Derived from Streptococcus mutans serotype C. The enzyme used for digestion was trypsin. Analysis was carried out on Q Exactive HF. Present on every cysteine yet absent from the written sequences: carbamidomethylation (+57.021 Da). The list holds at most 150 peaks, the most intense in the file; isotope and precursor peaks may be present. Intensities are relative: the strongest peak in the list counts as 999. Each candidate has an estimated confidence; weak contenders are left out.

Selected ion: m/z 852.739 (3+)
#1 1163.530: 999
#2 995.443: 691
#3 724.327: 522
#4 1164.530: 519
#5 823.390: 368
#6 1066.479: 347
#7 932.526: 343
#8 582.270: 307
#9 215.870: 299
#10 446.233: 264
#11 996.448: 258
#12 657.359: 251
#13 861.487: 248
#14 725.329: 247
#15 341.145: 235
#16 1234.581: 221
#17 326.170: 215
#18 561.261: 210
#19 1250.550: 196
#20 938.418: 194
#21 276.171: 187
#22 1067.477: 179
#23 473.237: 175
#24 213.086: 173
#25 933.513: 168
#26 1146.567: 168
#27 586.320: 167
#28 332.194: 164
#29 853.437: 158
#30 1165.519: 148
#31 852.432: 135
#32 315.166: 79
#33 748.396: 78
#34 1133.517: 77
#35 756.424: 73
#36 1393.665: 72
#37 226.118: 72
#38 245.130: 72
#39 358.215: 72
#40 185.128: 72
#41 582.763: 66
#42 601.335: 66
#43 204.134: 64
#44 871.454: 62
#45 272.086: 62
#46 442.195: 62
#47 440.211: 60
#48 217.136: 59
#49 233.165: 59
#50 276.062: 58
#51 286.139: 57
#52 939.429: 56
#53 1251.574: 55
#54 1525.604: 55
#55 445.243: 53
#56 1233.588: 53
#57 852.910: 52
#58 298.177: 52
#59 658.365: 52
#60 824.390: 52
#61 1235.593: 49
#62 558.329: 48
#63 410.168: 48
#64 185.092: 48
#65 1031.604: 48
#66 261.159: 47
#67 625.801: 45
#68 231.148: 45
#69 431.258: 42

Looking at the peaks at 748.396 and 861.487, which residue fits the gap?
Taking the difference yields 113.091, in agreement with leucine or isoleucine (L/I), residue mass 113.084.

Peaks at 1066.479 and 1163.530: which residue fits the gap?
It works out to 97.051, which fits proline (P) (residue mass 97.053).

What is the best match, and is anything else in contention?
- FKPDIFLAVDCSPAGDVYDNQGK: near certain

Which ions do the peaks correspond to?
{"185.092": "internal SP", "185.128": "internal LA", "204.134": "y2", "213.086": "internal PD", "226.118": "internal PAG", "233.165": "internal IF-CO", "261.159": "internal IF", "276.062": "internal DC", "276.171": "b2", "286.139": "internal AVD", "315.166": "y3-NH3", "326.170": "internal PDI", "332.194": "y3", "341.145": "internal PAGD", "440.211": "internal PAGDV", "446.233": "y4", "473.237": "internal PDIF", "561.261": "y5", "582.270": "y11^2+", "586.320": "internal PDIFL", "601.335": "b5", "657.359": "internal PDIFLA", "658.365": "internal PDIFLA 13C", "724.327": "y6", "725.329": "y6 13C", "748.396": "b6", "823.390": "y7", "824.390": "y7 13C", "861.487": "b7", "932.526": "b8", "938.418": "y8", "939.429": "y8 13C", "995.443": "y9", "996.448": "y9 13C", "1031.604": "b9", "1066.479": "y10", "1067.477": "y10 13C", "1163.530": "y11", "1164.530": "y11 13C", "1250.550": "y12", "1393.665": "b12", "1525.604": "y14"}

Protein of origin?
Glutamyl aminopeptidase (pepA, A0AAX1K2Q9), residues 228 to 250.

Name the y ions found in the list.
y2, y3, y4, y5, y6, y7, y8, y9, y10, y11, y12 and y14.

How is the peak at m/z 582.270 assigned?
The peak at m/z 582.270 is the ion y11^2+, which here means the last 11 residues (PAGDVYDNQGK), charge 2+.